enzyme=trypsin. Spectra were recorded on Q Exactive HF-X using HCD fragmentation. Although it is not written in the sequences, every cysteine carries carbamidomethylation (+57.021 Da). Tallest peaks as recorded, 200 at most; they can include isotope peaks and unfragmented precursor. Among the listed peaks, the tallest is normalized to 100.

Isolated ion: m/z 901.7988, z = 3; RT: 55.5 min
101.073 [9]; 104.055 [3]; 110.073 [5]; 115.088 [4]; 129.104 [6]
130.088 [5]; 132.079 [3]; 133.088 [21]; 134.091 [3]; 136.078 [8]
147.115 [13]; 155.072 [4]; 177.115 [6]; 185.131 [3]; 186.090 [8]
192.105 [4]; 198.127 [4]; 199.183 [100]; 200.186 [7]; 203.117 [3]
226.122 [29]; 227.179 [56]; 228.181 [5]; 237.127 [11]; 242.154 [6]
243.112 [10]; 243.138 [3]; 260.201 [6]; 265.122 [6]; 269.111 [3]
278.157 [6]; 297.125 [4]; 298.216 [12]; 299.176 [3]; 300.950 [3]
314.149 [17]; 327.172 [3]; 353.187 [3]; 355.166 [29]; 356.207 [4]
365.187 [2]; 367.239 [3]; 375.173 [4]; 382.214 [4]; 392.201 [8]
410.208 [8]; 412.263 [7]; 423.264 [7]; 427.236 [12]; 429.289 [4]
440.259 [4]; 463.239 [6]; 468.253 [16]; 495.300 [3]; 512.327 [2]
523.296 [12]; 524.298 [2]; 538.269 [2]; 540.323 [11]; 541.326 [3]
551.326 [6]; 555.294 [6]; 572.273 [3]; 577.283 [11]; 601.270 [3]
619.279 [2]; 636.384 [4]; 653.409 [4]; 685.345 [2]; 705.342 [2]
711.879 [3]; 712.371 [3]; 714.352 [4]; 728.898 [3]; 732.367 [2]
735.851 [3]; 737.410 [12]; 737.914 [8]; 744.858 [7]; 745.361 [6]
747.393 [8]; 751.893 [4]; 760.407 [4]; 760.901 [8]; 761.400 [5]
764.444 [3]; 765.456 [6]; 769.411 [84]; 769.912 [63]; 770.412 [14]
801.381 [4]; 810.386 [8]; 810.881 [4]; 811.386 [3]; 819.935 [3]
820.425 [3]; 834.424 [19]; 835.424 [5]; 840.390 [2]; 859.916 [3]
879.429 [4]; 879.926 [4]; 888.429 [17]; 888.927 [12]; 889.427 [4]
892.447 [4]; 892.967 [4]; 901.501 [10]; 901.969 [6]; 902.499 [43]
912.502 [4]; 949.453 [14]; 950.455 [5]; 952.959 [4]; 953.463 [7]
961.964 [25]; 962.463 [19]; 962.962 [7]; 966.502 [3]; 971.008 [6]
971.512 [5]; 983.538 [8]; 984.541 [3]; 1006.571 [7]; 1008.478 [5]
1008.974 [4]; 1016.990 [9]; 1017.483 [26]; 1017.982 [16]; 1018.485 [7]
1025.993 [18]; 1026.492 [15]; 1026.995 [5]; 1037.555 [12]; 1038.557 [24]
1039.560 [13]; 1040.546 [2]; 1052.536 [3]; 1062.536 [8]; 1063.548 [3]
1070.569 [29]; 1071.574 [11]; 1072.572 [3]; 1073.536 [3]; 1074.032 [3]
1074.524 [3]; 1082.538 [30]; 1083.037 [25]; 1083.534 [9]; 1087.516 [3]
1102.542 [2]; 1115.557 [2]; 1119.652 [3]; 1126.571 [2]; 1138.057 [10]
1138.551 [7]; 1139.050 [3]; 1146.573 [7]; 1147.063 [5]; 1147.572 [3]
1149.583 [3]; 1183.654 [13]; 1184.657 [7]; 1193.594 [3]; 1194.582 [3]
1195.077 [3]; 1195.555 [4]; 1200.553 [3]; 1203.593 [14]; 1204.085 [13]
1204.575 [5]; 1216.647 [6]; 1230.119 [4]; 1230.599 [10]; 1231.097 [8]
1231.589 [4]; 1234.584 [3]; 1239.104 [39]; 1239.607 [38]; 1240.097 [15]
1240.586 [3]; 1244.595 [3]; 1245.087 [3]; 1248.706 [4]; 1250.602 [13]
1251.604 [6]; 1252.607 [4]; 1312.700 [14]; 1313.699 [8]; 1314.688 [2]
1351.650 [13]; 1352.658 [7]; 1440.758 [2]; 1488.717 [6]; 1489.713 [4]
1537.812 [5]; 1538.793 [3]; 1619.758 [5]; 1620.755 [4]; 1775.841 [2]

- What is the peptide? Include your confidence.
  1. LIANQLQFGVMHTGMIDSGINANMK: secure

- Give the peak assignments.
  101.073,Imm-Q
104.055,Imm-M
110.073,Imm-H
129.104,y(1)-H2O
130.088,y(1)-NH3
147.115,y(1)
185.131,internal-IA
186.090,internal-AN
199.183,a(2)
200.186,a(2) isotope
227.179,b(2)
228.181,b(2) isotope
242.154,internal-QL
243.112,internal-NQ
269.111,internal-MH
278.157,y(2)
298.216,b(3)
299.176,internal-IAN
314.149,internal-ANQ
375.173,y(3)-NH3
392.201,y(3)
412.263,b(4)
427.236,internal-IANQ
463.239,y(4)
512.327,a(5)
523.296,b(5)-NH3
524.298,b(5)-NH3 isotope
540.323,b(5)
541.326,b(5) isotope
577.283,y(5)
636.384,b(6)-NH3
653.409,b(6)
735.851,y(14)-H2O++
744.858,y(14)++
745.361,y(14)++ isotope
747.393,y(7)
764.444,b(7)-NH3
801.381,y(15)-H2O++
810.386,y(15)++
810.881,y(15)++ isotope
811.386,y(15)++ 2nd isotope
834.424,y(8)
835.424,y(8) isotope
859.916,y(16)++
879.429,y(17)-H2O++
879.926,y(17)-H2O++ isotope
888.429,y(17)++
888.927,y(17)++ isotope
889.427,y(17)++ 2nd isotope
949.453,y(9)
950.455,y(9) isotope
952.959,y(18)-H2O++
953.463,y(18)-NH3++
961.964,y(18)++
962.463,y(18)++ isotope
962.962,y(18)++ 2nd isotope
1016.990,y(19)-H2O++
1017.483,y(19)-NH3++
1017.982,y(19)-NH3++ isotope
1018.485,y(19)-NH3++ 2nd isotope
1025.993,y(19)++
1026.492,y(19)++ isotope
1026.995,y(19)++ 2nd isotope
1062.536,y(10)
1063.548,y(10) isotope
1073.536,y(20)-H2O++
1074.032,y(20)-H2O++ isotope
1082.538,y(20)++
1083.037,y(20)++ isotope
1083.534,y(20)++ 2nd isotope
1138.057,y(21)-NH3++
1138.551,y(21)-NH3++ isotope
1139.050,y(21)-NH3++ 2nd isotope
1146.573,y(21)++
1193.594,y(11)
1194.582,y(22)-H2O++
1195.077,y(22)-H2O++ isotope
1203.593,y(22)++
1204.085,y(22)++ isotope
1230.119,y(23)-H2O++
1230.599,y(23)-NH3++
1231.097,y(23)-NH3++ isotope
1231.589,y(23)-NH3++ 2nd isotope
1239.104,y(23)++
1239.607,y(23)++ isotope
1250.602,y(12)
1351.650,y(13)
1352.658,y(13) isotope
1488.717,y(14)
1489.713,y(14) isotope
1619.758,y(15)
1620.755,y(15) isotope
1775.841,y(17)
Probable second peptide in the scan: YTPQEISAM[Oxidation]TLQYLK [z=2] - y(2) 260.201, b(2) 265.122, y(3) 423.264, y(4) 551.326, b(5) 619.279, b(6) 732.367, y(6) 765.456, y(7) 912.502, y(8) 983.538, y(9) 1070.569, y(10) 1183.654, b(11) 1251.604, y(11) 1312.700, y(12) 1440.758, y(13) 1537.812